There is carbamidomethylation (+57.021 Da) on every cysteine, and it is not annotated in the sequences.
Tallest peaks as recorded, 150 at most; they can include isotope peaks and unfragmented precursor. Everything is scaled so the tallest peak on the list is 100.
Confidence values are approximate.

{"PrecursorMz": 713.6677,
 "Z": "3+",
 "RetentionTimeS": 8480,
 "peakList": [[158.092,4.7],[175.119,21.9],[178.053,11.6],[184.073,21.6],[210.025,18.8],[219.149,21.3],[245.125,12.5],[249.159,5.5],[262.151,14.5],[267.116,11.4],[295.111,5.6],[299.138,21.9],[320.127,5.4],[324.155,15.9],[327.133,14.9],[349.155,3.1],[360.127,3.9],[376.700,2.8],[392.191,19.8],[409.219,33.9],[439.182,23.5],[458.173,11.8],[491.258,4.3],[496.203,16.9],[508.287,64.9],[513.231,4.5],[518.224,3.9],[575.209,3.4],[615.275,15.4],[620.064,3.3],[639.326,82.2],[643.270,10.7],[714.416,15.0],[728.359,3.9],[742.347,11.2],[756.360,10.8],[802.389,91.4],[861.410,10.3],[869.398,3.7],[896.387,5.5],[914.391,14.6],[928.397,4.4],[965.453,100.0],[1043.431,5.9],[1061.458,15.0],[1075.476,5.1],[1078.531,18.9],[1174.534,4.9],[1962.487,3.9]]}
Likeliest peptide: VFN[+0.9840]GPPEDGFIYYMVFSR (80%)
What each peak is: 158.09 y1-NH3 | 175.12 y1 | 219.15 a2 | 245.13 y2-NH3 | 262.15 y2 | 267.12 internal YM-CO | 295.11 internal YM | 299.14 internal YY-CO | 320.13 internal FN[+0.9840]G | 324.16 internal PPE | 327.13 internal YY | 392.19 y3-NH3 | 409.22 y3 | 439.18 internal PPED | 458.17 internal YYM | 491.26 y4-NH3 | 496.20 internal PPEDG | 508.29 y4 | 639.33 y5 | 643.27 internal PPEDGF | 742.35 b7 | 802.39 y6 | 896.39 b9-H2O | 914.39 b9 | 965.45 y7 | 1061.46 b10 | 1078.53 y8 | 1174.53 b11

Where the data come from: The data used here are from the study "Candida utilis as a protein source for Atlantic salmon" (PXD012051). The analysed material came from Salmo salar. Experimental condition: material: blood plasma. For digestion, trypsin was used. The peptides were measured on Q Exactive.